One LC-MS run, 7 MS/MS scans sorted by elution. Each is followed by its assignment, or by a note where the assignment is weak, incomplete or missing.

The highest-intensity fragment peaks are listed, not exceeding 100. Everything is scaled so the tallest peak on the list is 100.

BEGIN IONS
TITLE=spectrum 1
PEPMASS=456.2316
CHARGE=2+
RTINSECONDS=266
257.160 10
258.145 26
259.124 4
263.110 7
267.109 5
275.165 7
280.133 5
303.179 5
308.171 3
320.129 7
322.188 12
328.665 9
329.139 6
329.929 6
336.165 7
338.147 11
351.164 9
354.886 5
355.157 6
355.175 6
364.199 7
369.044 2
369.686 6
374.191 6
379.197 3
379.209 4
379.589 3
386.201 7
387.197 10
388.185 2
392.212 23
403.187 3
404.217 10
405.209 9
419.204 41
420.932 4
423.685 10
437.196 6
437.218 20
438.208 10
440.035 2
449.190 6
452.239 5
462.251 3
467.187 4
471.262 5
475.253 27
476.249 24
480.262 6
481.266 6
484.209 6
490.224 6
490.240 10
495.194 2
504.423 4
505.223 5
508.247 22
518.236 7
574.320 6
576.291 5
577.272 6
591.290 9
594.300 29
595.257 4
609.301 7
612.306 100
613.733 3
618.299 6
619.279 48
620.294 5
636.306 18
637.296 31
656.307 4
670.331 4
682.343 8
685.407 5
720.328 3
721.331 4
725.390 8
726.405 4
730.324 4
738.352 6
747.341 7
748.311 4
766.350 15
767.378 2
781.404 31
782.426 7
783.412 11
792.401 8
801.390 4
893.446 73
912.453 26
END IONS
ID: EGIHAQ(+0.98)QK
Match probability: 80%
Also possible: EGIHAQQ(+0.98)K 15%
Source protein: Alpha-S1-casein (CSN1S1, P02662)
Protein's organism: Bos taurus
Assignments for the first candidate: 612.306: y5; 619.279: b6-H2O; 419.204: b4-H2O; 637.296: b6; 475.253: y4; 258.145: y2-NH3; 508.247: b5; 437.218: b4; 322.188: internal IHA; 338.147: internal HAQ(+0.98); 404.217: y3; 490.240: b5-H2O; 257.160: y2-H2O; 725.390: y6; 747.341: b7-H2O; 782.426: y7; 609.301: a6; 379.209: internal GIHA; 748.311: b7-NH3; 308.171: internal GIH

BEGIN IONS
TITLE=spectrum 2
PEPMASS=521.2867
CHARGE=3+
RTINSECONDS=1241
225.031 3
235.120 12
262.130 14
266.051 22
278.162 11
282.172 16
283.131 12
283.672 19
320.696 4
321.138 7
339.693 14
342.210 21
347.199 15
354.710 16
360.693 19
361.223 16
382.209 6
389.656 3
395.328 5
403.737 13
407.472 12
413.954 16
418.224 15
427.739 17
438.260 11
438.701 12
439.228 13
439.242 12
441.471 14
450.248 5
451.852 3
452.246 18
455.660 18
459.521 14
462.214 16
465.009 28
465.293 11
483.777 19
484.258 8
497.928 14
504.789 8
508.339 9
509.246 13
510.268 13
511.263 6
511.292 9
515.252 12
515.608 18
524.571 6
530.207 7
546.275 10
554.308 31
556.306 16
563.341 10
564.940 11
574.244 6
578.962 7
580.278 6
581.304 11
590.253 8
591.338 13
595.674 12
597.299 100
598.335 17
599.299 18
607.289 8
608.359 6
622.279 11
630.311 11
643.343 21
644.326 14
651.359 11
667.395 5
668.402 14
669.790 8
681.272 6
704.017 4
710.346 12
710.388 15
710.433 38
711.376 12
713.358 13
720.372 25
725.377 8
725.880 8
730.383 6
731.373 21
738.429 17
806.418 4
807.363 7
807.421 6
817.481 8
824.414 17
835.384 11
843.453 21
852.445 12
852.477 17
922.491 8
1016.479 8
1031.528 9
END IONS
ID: RPK(+57.02)DLANLSATYR
Match probability: 65%
Also possible: something unlisted 35%
Assignments: 597.299: y5; 710.433: a6; 554.308: b4; 515.608: parent-NH3+++; 738.429: b6; 852.477: b7; 824.414: y7; 710.388: y6; 418.224: b7-NH3++; 439.228: y3; 510.268: y4; 511.292: internal PK(+57.02)DL; 580.278: y5-NH3; 667.395: b5; 806.418: y7-H2O

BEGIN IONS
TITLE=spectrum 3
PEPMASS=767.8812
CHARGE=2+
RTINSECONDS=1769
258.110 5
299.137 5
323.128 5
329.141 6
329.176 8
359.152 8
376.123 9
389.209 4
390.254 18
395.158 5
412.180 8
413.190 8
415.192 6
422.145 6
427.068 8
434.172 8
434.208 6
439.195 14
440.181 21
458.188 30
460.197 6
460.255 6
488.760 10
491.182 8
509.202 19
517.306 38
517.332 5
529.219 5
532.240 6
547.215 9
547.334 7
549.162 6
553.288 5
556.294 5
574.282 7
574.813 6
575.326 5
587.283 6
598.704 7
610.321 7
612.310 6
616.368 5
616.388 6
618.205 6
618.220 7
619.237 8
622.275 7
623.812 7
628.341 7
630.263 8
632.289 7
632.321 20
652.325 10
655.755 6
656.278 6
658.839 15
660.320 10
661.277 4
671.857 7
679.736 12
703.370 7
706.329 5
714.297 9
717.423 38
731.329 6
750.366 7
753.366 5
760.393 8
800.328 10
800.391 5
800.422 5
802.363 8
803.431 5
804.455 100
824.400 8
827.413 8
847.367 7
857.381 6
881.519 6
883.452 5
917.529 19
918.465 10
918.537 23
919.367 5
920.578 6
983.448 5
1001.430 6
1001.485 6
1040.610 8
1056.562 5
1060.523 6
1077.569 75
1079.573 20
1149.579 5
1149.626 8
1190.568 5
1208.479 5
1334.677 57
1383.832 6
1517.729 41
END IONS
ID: EAAN(+0.98)AC(+57.02)LSTVQTLR
Match probability: 90%
Monoisotopic mass: 1533.7457 Da
Source protein: 6,7-dimethyl-8-ribityllumazine synthase 1 (ribH1, Q9A9S4)
Protein's organism: Caulobacter vibrioides
Assignments: 804.455: y7; 1077.569: y9; 1334.677: y12; 517.306: y4; 717.423: y6; 458.188: b5; 440.181: b5-H2O; 632.321: y11++; 917.529: y8; 658.839: y12-H2O++; 800.328: b8-H2O; 618.220: b6; 623.812: y11-NH3++; 703.370: y13++; 574.813: y10++; 1001.430: b10-NH3; 919.367: b9; 616.368: y5; 258.110: internal AAN(+0.98)

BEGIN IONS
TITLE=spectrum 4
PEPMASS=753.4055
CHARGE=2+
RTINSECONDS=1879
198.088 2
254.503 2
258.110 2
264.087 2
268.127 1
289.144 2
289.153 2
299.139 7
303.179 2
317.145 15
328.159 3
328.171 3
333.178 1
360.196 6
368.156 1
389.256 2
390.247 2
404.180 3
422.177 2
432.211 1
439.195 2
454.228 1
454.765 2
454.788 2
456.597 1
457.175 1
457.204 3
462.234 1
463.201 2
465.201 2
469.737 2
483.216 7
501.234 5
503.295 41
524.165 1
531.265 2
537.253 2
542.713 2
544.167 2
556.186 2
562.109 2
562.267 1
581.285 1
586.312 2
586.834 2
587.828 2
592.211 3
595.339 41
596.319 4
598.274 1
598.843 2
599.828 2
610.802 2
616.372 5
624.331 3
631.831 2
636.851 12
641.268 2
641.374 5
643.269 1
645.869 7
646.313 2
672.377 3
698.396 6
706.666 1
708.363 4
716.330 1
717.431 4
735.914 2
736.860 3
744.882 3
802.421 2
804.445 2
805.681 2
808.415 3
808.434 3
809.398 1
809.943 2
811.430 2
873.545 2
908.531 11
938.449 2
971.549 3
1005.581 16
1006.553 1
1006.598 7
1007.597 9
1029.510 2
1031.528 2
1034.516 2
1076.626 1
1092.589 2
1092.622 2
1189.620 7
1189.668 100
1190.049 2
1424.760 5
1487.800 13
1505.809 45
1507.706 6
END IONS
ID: GSATPSPPIGPALGQR
Match probability: 99%
Monoisotopic mass: 1504.7998 Da
Source protein: Large ribosomal subunit protein uL11 (rplK, B8H0P4)
Protein's organism: Caulobacter vibrioides
Specificity: one end was not made by the enzyme
Assignments: 1189.668: y12; 1505.809: parent; 595.339: y12++; 503.295: y10++; 1005.581: y10; 317.145: b4; 636.851: y13-H2O++; 908.531: y9; 299.139: b4-H2O; 483.216: b6-H2O; 645.869: y13++; 698.396: y7; 360.196: y3; 501.234: b6; 641.374: y6; 808.415: b9; 744.882: parent-NH3++; 672.377: y14-H2O++; 198.088: b3-H2O; 586.834: y12-NH3++; 1092.622: y11; 454.765: y9++; 303.179: y2; 598.274: b7

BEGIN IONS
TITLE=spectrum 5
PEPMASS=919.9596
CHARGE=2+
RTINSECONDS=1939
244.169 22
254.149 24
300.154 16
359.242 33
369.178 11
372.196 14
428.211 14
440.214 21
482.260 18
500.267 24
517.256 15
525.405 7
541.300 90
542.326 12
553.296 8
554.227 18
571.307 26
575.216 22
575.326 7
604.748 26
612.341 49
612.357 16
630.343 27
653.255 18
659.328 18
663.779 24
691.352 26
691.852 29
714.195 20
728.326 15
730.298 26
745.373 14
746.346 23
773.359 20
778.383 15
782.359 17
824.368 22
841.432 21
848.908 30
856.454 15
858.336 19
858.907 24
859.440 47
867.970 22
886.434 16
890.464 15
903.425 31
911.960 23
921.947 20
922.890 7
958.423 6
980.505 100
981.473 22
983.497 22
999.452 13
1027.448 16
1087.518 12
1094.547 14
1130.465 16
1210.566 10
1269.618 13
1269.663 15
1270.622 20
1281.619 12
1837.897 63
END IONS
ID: DALASLSSNPEAAAPAEPK
Match probability: 90%
Monoisotopic mass: 1837.9058 Da
Source protein: Small ribosomal subunit protein uS9 (rpsI, B8H554)
Protein's organism: Caulobacter vibrioides
Specificity: one end was not made by the enzyme
Assignments: 980.505: y10; 541.300: y5; 612.341: y6; 691.852: y14++ iso1; 571.307: b6; 691.352: y14++; 244.169: y2; 440.214: b5-H2O; 300.154: b3; 745.373: b8; 1094.547: y11; 1281.619: b14-NH3; 369.178: internal PEAA; 1210.566: b13-NH3; 553.296: b6-H2O

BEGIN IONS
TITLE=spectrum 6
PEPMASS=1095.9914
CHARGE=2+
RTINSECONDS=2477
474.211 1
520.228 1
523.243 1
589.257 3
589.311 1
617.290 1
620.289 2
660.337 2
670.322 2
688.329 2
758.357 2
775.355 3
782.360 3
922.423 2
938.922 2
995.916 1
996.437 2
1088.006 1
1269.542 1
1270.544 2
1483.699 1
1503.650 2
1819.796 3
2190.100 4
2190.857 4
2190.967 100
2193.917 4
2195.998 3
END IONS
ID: VTDGPFASFN(+0.98)GSVEYVDEEK
Match probability: 80%
Also possible: something unlisted 20%
Assignments: 2190.967: parent; 782.360: y6; 775.355: b8; 922.423: b9; 688.329: b7; 1503.650: y13; 670.322: b7-H2O; 660.337: a7; 617.290: b6; 520.228: y4; 1269.542: y11; 995.916: y18++

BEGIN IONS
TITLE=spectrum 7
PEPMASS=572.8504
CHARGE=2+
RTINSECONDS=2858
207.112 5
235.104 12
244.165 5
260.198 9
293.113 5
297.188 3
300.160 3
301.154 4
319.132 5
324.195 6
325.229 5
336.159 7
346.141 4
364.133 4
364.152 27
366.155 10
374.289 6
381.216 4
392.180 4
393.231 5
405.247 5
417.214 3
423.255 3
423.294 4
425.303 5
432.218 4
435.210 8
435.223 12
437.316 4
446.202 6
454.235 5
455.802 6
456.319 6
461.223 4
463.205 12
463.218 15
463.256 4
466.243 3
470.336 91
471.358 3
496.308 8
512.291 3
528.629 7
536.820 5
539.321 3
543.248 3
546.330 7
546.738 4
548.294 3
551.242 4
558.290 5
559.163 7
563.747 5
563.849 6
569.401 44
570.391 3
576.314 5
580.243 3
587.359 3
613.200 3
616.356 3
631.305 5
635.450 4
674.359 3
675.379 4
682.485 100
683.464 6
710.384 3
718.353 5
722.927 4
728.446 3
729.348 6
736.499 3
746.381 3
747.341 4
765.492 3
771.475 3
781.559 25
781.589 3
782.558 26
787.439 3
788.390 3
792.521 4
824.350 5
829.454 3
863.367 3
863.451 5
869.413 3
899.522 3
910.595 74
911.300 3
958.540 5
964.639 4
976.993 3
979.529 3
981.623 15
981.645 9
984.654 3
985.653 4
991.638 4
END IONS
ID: YAEVLVPLLK
Match probability: 99%
Monoisotopic mass: 1143.6903 Da
Source protein: TonB-dependent receptor (CCNA_02910, A0A0H3CBS1)
Protein's organism: Caulobacter vibrioides
Specificity: one end was not made by the enzyme
Assignments: 682.485: y6; 470.336: y4; 910.595: y8; 569.401: y5; 364.152: b3; 782.558: y7 iso1; 781.559: y7; 463.218: b4; 435.223: a4; 235.104: b2; 260.198: y2; 981.645: y9; 336.159: a3; 563.849: parent-H2O++; 455.802: y8++; 207.112: a2; 558.290: b5-H2O; 576.314: b5; 675.379: b6; 346.141: b3-H2O

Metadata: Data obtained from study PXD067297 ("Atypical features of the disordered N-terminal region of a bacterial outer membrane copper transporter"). Organism of origin: Caulobacter vibrioides NA1000. Sample conditions: strain: NA1000; medium: PYE. Digest: trypsin. The measurements were made on timsTOF Pro.